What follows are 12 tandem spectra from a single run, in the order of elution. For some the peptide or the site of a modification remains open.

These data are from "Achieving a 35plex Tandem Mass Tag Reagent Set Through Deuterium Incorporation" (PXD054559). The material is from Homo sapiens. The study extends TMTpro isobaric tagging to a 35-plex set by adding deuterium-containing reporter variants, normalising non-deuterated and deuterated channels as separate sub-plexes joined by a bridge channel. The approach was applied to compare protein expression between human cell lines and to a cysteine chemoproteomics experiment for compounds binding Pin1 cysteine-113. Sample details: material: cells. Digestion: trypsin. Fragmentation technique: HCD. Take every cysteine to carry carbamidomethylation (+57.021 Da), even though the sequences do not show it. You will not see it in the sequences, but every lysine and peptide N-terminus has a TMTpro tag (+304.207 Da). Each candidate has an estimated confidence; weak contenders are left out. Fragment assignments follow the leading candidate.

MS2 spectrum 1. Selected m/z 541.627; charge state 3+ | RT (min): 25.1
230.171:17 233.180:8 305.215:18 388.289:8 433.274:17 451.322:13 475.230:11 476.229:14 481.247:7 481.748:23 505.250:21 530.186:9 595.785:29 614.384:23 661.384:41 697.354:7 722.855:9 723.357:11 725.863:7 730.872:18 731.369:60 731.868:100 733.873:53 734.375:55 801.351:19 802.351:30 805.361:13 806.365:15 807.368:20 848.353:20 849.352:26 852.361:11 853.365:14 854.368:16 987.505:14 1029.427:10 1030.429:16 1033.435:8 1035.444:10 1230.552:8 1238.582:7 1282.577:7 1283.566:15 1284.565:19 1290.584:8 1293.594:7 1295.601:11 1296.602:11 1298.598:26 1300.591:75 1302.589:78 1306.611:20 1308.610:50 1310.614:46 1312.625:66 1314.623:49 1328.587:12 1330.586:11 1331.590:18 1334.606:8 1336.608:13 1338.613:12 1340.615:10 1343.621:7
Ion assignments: no assignments
Sequence: no reliable match

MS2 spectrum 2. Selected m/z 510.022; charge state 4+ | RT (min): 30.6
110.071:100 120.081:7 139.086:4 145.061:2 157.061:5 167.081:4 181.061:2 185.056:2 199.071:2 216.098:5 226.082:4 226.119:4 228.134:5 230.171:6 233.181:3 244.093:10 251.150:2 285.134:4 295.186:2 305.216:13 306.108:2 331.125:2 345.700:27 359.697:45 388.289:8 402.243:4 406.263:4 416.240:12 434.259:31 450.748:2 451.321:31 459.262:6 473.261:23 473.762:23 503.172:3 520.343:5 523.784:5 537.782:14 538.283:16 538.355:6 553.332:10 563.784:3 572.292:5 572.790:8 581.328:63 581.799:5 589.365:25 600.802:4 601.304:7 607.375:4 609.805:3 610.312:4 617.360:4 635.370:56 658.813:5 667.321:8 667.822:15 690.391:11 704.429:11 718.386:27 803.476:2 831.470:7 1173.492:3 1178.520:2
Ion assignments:
- 451.321: y1
- 538.355: y2
- 607.375: y3
- 704.429: y4
- 434.259: b1
- 581.328: b2
- 718.386: b3
- 359.697: b3(2+)
- 831.470: b4
- 416.240: b4(2+)
- 473.261: b5(2+)
- 537.782: b6(2+)
- 609.805: b8(2+)
- 667.321: b9(2+)
- 520.343: y2-18
- 589.365: y3-18
- 295.186: y3-18(2+)
- 572.292: b7-18(2+)
- 572.790: b7-17(2+)
- 600.802: b8-18(2+)
- 658.813: b9-17(2+)
- 406.263: a1
- 553.332: a2
- 690.391: a3
- 803.476: a4
- 139.086: internal PS(-h2o)-28
- 145.061: internal SG
- 157.061: internal S(-h2o)S
- 167.081: internal PS(-h2o)
- 216.098: internal NE-28
- 226.082: internal NE-18
- 228.134: internal LN
- 244.093: internal NE
- 251.150: internal HL
- 285.134: internal FH
- 331.125: internal NES
- 110.071: Imm-H
- 120.081: Imm-F
- 305.216: whole tag
- 473.762: b5(2+)+i
- 538.283: b6(2+)+i
- 610.312: b8(2+)+i
Sequence: EFHLNESGDPS(-h2o)SK
Conf.: 70%
Not ruled out: EFHLNESGDPSS(-h2o)K, probability 15%
Same sequence; the site is what is uncertain.

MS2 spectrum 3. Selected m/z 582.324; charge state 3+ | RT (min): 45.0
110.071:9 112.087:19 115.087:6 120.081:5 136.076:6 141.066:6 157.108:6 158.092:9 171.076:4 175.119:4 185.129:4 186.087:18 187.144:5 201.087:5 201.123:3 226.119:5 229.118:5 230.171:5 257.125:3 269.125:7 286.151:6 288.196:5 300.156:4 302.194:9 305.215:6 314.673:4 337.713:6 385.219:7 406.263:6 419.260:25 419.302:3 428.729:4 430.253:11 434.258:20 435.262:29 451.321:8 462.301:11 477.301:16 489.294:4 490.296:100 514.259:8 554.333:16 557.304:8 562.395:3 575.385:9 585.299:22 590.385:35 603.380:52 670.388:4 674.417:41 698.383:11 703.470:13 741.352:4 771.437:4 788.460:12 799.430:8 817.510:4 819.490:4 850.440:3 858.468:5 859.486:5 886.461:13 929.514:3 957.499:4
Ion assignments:
- 175.119: y1
- 286.151: y2
- 385.219: y3
- 514.259: y4
- 585.299: y5
- 698.383: y6
- 799.430: y7
- 886.461: y8
- 957.499: y9
- 419.260: b1
- 490.296: b2
- 603.380: b3
- 674.417: b4
- 788.460: b5
- 859.486: b6
- 157.108: y1-18
- 158.092: y1-17
- 269.125: y2-17
- 771.437: b5-17
- 462.301: a2
- 575.385: a3
- 185.129: internal AI
- 186.087: internal AN
- 201.087: internal AE
- 201.123: internal EV-28
- 229.118: internal EV
- 257.125: internal ANA
- 300.156: internal AEV
- 112.087: Imm-R-17
- 305.215: whole tag
Sequence: NAIANASTLAEVE(-h2o)R
Conf.: 90%
Modified residues: dehydration on E13

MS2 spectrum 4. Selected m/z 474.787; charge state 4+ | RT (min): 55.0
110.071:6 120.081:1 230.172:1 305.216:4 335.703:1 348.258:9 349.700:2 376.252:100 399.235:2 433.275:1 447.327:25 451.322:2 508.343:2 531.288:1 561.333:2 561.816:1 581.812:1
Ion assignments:
- 451.322: y1
- 508.343: y2
- 433.275: b1
- 561.333: b2
- 349.700: b3(2+)
- 399.235: b4(2+)
- 531.288: b6(2+)
- 581.812: b7(2+)
- 110.071: Imm-H
- 305.216: whole tag
Sequence: QQHVIETLIGK with a sodium ion in place of a proton (+21.982 Da) (unlocalised)
Conf.: 40%

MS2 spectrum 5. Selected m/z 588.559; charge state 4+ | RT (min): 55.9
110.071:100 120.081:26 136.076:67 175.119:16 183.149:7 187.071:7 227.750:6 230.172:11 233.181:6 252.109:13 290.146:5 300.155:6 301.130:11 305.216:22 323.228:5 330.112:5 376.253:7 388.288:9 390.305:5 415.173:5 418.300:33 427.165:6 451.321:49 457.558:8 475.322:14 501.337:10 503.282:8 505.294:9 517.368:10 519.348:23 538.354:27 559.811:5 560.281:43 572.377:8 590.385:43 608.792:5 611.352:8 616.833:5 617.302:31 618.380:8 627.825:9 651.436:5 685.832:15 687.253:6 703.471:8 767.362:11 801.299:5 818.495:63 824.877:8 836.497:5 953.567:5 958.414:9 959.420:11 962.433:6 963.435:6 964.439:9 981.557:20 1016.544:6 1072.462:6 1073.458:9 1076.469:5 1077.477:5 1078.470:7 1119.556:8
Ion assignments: no assignments
Sequence: none found

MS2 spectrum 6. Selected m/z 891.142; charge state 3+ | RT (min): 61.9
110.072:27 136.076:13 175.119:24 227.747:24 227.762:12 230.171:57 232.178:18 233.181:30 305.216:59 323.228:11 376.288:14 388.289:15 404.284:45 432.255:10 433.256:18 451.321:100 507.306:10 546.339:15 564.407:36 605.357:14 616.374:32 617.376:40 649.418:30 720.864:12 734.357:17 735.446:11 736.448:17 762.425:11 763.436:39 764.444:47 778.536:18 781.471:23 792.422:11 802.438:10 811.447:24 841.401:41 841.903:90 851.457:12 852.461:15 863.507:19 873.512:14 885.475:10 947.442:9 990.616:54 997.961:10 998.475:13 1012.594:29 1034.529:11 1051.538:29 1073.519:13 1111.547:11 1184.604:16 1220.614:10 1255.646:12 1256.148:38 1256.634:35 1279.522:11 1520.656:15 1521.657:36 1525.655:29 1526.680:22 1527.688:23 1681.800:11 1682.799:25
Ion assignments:
- 451.321: y1
- 564.407: y2
- 778.536: y4
- 990.616: y6
- 762.425: y11(2+)
- 404.284: b1
- 605.357: b3
- 763.436: b5
- 1051.538: b8
- 1681.800: b14
- 802.438: y12-17(2+)
- 376.288: a1
- 885.475: prec-17(3+)
- 305.216: whole tag
Sequence: VNSASSSNPPAEVDPDTILK plus a sodium ion in place of a proton (+21.982 Da), site not determined
Conf.: 40%

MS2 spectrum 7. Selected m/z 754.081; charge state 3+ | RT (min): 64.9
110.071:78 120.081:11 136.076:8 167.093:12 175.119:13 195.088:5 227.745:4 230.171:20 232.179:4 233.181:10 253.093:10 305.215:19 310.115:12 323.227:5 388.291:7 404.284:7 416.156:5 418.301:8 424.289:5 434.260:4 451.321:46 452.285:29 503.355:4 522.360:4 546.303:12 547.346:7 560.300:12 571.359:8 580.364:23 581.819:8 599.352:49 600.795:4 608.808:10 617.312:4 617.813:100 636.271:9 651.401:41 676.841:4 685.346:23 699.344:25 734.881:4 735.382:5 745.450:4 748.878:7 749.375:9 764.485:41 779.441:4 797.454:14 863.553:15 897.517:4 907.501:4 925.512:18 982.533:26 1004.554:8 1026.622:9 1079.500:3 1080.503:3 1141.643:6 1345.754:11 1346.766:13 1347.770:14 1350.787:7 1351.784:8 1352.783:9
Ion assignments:
- 451.321: y1
- 580.364: y2
- 651.401: y3
- 764.485: y4
- 863.553: y5
- 1026.622: y6
- 1141.643: y7
- 452.285: b1
- 599.352: b2
- 797.454: b4
- 925.512: b5
- 982.533: b6
- 560.300: b7(2+)
- 617.813: b8(2+)
- 699.344: b9(2+)
- 748.878: b10(2+)
- 779.441: b4-18
- 907.501: b5-18
- 608.808: b8-18(2+)
- 424.289: a1
- 571.359: a2
- 897.517: a5
- 167.093: internal GH-28
- 195.088: internal GH
- 253.093: internal HD
- 310.115: internal GHD
- 416.156: internal HDY
- 636.271: internal PTQGHD
- 110.071: Imm-H
- 120.081: Imm-F
- 136.076: Imm-Y
- 305.215: whole tag
- 749.375: b10(2+)+i
Sequence: FFPTQGHDYVLAEK
Conf.: 99%
Modified residues: only the fixed ones

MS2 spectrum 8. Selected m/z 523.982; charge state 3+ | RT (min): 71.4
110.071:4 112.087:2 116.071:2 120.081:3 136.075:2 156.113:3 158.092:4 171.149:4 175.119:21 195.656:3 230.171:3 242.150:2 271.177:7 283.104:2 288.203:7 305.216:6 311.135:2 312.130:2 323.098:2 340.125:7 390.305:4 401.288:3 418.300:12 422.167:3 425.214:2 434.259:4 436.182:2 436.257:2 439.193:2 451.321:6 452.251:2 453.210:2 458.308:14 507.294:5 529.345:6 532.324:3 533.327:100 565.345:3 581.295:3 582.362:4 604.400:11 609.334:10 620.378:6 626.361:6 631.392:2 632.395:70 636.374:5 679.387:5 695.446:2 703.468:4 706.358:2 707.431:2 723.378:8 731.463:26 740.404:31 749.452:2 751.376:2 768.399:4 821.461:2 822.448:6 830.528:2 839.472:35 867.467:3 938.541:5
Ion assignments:
- 175.119: y1
- 288.203: y2
- 401.288: y3
- 458.308: y4
- 529.345: y5
- 626.361: y6
- 740.404: y7
- 839.472: y8
- 938.541: y9
- 418.300: b1
- 533.327: b2
- 632.395: b3
- 731.463: b4
- 830.528: b5
- 158.092: y1-17
- 271.177: y2-17
- 609.334: y6-17
- 723.378: y7-17
- 822.448: y8-17
- 390.305: a1
- 604.400: a3
- 703.468: a4
- 242.150: internal AGI
- 283.104: internal NN(-nh3)A
- 311.135: internal VNN(-nh3)
- 340.125: internal NN(-nh3)AG
- 112.087: Imm-R-17
- 305.216: whole tag
Sequence: IDVVVNN(-nh3)AGILR
Conf.: 75%

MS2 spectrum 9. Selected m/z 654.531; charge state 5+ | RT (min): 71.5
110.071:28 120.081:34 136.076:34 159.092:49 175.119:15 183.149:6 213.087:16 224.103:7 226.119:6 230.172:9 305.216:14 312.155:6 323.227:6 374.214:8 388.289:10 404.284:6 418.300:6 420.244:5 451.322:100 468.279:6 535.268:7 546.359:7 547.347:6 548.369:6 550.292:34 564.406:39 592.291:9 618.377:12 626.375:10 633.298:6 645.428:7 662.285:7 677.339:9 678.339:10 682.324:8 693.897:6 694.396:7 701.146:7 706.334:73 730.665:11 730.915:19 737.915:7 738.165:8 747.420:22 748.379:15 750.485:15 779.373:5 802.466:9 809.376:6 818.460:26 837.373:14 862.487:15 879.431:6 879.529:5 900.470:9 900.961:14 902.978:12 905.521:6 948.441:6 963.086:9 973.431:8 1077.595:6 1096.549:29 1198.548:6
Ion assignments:
- 451.322: y1
- 564.406: y2
- 750.485: y3
- 879.529: y4
- 420.244: b1
- 535.268: b2
- 592.291: b3
- 706.334: b4
- 837.373: b5
- 678.339: a4
- 809.376: a5
- 312.155: internal PDV
- 633.298: internal PDVPSH
- 110.071: Imm-H
- 159.092: Imm-W
- 305.216: whole tag
Sequence: DDGNMPDVPSHPQDPQGPSLEWLK via the M+1 peak
Conf.: 80%
Not ruled out: DDGNMPDVPSHPQDPQ(deam)GPSLEWLK, probability 5%
The 1 Da shift has two readings: isotope or deamidation.

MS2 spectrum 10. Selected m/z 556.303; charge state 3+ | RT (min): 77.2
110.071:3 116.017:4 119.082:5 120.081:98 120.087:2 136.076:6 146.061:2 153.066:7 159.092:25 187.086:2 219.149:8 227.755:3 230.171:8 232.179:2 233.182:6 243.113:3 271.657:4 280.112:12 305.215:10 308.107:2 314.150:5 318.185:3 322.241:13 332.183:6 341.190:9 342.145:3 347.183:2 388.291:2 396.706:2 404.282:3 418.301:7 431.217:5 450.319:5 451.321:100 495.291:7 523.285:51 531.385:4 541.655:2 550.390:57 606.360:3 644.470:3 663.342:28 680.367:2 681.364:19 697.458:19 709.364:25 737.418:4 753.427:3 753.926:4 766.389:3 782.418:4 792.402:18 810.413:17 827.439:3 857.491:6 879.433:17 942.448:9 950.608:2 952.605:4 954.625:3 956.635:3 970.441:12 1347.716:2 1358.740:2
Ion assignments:
- 451.321: y1
- 550.390: y2
- 697.458: y3
- 857.491: y4
- 523.285: b1
- 709.364: b2
- 810.413: b3
- 970.441: b4
- 792.402: b3-18
- 495.291: a1
- 681.364: a2
- 782.418: a3
- 942.448: a4
- 280.112: internal CF-28
- 308.107: internal CF
- 120.081: Imm-F
- 159.092: Imm-W
- 305.215: whole tag
Sequence: W(diox)WTCFVK
Conf.: 90%
Modified residues: dioxidation on W1

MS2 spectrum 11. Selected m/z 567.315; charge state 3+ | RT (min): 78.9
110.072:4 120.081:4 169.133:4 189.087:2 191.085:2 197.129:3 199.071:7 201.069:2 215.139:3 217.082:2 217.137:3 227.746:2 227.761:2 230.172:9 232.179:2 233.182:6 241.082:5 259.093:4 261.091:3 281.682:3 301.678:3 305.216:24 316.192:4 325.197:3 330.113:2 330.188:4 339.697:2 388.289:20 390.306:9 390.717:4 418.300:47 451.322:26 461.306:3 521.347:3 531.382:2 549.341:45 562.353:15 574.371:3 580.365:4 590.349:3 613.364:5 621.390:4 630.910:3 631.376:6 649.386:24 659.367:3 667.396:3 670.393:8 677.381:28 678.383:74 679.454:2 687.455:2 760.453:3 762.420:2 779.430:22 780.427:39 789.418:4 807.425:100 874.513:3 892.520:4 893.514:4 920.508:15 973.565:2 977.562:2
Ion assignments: no assignments
Sequence: no peptide assigned

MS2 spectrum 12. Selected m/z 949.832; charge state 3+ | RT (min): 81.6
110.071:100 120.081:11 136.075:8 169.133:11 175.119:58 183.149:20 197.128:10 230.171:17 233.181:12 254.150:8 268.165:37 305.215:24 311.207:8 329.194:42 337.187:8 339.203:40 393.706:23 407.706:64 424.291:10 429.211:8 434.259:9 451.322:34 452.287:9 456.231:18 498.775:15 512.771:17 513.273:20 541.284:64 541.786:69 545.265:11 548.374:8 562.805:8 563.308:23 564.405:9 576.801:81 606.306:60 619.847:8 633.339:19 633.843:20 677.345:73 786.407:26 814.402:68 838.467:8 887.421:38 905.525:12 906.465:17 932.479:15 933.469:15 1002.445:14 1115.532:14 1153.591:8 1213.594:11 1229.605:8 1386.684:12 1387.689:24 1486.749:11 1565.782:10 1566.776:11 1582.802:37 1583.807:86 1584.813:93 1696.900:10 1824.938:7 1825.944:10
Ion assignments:
- 175.119: y1
- 329.194: y3
- 545.265: y5
- 887.421: y8
- 1002.445: y9
- 1115.532: y10
- 1386.684: y13
- 1582.802: y15
- 434.259: b1
- 606.306: b3
- 677.345: b4
- 814.402: b5
- 407.706: b5(2+)
- 456.231: b6(2+)
- 512.771: b7(2+)
- 541.284: b8(2+)
- 576.801: b9(2+)
- 633.339: b10(2+)
- 1565.782: y15-17
- 786.407: a5
- 169.133: internal PV-28
- 197.128: internal PV
- 254.150: internal PVG
- 268.165: internal PLG
- 339.203: internal PLGA
- 452.287: internal PLGAL
- 110.071: Imm-H
- 305.215: whole tag
- 513.273: b7(2+)+i
- 541.786: b8(2+)+i
- 633.843: b10(2+)+i
- 1566.776: y15-17+i
Sequence: EGDAHPLGALPVGTLIN(deam)NVESEPGR
Conf.: 98%
Modified residues: deamidation on N17